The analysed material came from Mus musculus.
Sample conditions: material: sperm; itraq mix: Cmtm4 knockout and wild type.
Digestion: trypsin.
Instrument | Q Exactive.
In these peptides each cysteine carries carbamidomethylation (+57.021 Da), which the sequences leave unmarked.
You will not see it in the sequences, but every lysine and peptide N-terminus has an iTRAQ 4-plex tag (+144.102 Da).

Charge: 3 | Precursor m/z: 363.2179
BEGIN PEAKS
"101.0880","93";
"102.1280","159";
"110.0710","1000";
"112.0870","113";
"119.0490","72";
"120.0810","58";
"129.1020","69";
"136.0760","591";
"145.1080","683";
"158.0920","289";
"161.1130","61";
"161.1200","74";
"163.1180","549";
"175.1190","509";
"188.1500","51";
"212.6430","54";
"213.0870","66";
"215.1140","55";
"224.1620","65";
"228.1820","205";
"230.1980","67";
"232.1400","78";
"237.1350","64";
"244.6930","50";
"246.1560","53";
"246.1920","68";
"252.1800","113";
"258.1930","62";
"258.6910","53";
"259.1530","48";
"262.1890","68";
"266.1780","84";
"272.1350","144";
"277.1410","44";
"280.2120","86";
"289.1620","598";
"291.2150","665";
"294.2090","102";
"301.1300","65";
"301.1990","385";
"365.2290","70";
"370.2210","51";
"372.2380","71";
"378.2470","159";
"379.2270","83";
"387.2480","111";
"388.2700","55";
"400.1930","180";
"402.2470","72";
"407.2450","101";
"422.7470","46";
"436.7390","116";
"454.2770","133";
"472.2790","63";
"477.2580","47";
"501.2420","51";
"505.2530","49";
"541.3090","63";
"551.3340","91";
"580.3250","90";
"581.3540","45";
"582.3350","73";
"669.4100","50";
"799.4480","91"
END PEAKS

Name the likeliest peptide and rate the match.
  VKAPDNR | 90%

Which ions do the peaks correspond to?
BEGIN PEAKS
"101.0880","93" [unknown];
"102.1280","159" [unknown];
"110.0710","1000" [unknown];
"112.0870","113" [imm R-17];
"119.0490","72" [unknown];
"120.0810","58" [unknown];
"129.1020","69" [unknown];
"136.0760","591" [unknown];
"145.1080","683" [cleaved tag];
"158.0920","289" [y1-17];
"161.1130","61" [unknown];
"161.1200","74" [unknown];
"163.1180","549" [unknown];
"175.1190","509" [y1];
"188.1500","51" [unknown];
"212.6430","54" [unknown];
"213.0870","66" [unknown];
"215.1140","55" [unknown];
"224.1620","65" [unknown];
"228.1820","205" [unknown];
"230.1980","67" [unknown];
"232.1400","78" [unknown];
"237.1350","64" [unknown];
"244.6930","50" [unknown];
"246.1560","53" [unknown];
"246.1920","68" [unknown];
"252.1800","113" [unknown];
"258.1930","62" [unknown];
"258.6910","53" [b2(2+)];
"259.1530","48" [unknown];
"262.1890","68" [unknown];
"266.1780","84" [unknown];
"272.1350","144" [y2-17];
"277.1410","44" [unknown];
"280.2120","86" [unknown];
"289.1620","598" [y2];
"291.2150","665" [unknown];
"294.2090","102" [b3(2+)];
"301.1300","65" [unknown];
"301.1990","385" [unknown];
"365.2290","70" [unknown];
"370.2210","51" [unknown];
"372.2380","71" [unknown];
"378.2470","159" [unknown];
"379.2270","83" [unknown];
"387.2480","111" [unknown];
"388.2700","55" [unknown];
"400.1930","180" [unknown];
"402.2470","72" [unknown];
"407.2450","101" [unknown];
"422.7470","46" [unknown];
"436.7390","116" [unknown];
"454.2770","133" [unknown];
"472.2790","63" [unknown];
"477.2580","47" [unknown];
"501.2420","51" [y4];
"505.2530","49" [unknown];
"541.3090","63" [unknown];
"551.3340","91" [unknown];
"580.3250","90" [unknown];
"581.3540","45" [unknown];
"582.3350","73" [unknown];
"669.4100","50" [unknown];
"799.4480","91" [unknown]
END PEAKS

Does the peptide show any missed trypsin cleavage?
Yes, 1: after K2.

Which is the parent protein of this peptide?
Dolichyl-diphosphooligosaccharide--protein glycosyltransferase subunit STT3B (Stt3b, Q3TDQ1), residues 769 to 775.

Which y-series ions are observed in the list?
y1, y2 and y4.